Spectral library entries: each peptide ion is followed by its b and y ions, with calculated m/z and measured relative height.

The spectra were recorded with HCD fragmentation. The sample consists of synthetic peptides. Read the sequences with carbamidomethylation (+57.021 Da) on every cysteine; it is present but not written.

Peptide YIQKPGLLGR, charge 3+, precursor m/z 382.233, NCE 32
BEGIN PEAKS
175.1190 50 y1
232.1404 50 y2
277.1547 10 b2
306.6950 110 y6^2
345.2245 80 y3
370.7425 50 y7^2
458.3085 30 y4
515.3300 120 y5
612.3828 1000 y6
740.4777 90 y7
END PEAKS

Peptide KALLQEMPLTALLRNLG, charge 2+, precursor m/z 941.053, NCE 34
BEGIN PEAKS
200.1394 90 b2
313.2234 250 b3
426.3075 220 b4
459.2674 70 y4
534.3322 10 y10^2
554.3661 80 b5
572.3515 70 y5
683.4086 110 b6
685.4355 70 y6
756.4727 90 y7
789.9736 20 b14^2
814.4492 160 b7
846.9951 30 b15^2
857.5203 90 y8
903.5371 30 b16^2
970.6044 40 y9
1024.5859 20 b9
1067.6571 1000 y10
1196.6708 20 b11
1198.6976 340 y11
1327.7402 210 y12
1455.7988 60 y13
END PEAKS

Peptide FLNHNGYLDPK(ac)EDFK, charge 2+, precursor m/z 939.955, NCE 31
BEGIN PEAKS
147.1128 140 y1
261.1598 40 b2
294.1812 320 y2
409.2082 70 y3
538.2507 110 y4
626.3045 40 b5
752.8570 50 y12^2
805.4091 1000 y6
846.3893 50 b7
920.4360 60 y7
959.4734 140 b8
1033.5200 50 y8
1074.5004 390 b9
1253.6049 130 y10
1367.6478 150 y11
END PEAKS

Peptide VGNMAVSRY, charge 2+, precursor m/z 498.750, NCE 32
BEGIN PEAKS
136.0737 200 Y immonium
157.0972 130 b2
182.0812 140 y1
271.1401 400 b3
338.1823 40 y2
402.1806 20 b4
425.2143 310 y3
473.2177 30 b5
524.2827 600 y4
595.3198 1000 y5
659.3181 10 b7
726.3604 360 y6
840.4033 200 y7
897.4247 640 y8
END PEAKS

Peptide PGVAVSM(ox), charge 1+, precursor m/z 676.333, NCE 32
BEGIN PEAKS
155.0815 180 b2
166.0532 160 y1
253.0853 270 y2
254.1499 420 b3
325.1870 1000 b4
352.1537 50 y3
423.1908 70 y4
424.2554 370 b5
511.2875 90 b6
END PEAKS

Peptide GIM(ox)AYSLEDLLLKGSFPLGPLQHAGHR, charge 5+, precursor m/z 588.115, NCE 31
BEGIN PEAKS
171.1128 90 b2
175.1190 120 y1
289.1513 50 y5^2
305.8351 60 y8^3
318.1482 210 b3
324.8423 30 y9^3
353.1806 40 y6^2
369.1993 100 y3
389.1853 130 b4
394.8879 300 y11^3
409.7226 50 y7^2
440.2365 170 y4
458.2490 370 y8^2
486.7597 1000 y9^2
534.6268 100 y15^3
543.3018 360 y10^2
552.2487 90 b5
572.3215 90 y16^3
577.2953 260 y5
591.8282 550 y11^2
610.0162 110 y17^3
639.2807 100 b6
647.7109 60 y18^3
665.3624 60 y12^2
686.0532 120 y19^3
705.3539 170 y6
729.0674 110 y20^3
737.3891 210 y14^2
760.9051 20 b14^2
766.7621 50 y21^3
795.7728 70 y22^3
801.4366 140 y15^2
804.4211 20 b15^2
818.4380 70 y7
857.9786 60 y16^2
881.4073 20 b8
914.5207 10 y17^2
915.4908 100 y8
972.5122 130 y9
996.4343 50 b9
1028.5762 10 y19^2
1182.6490 20 y11
END PEAKS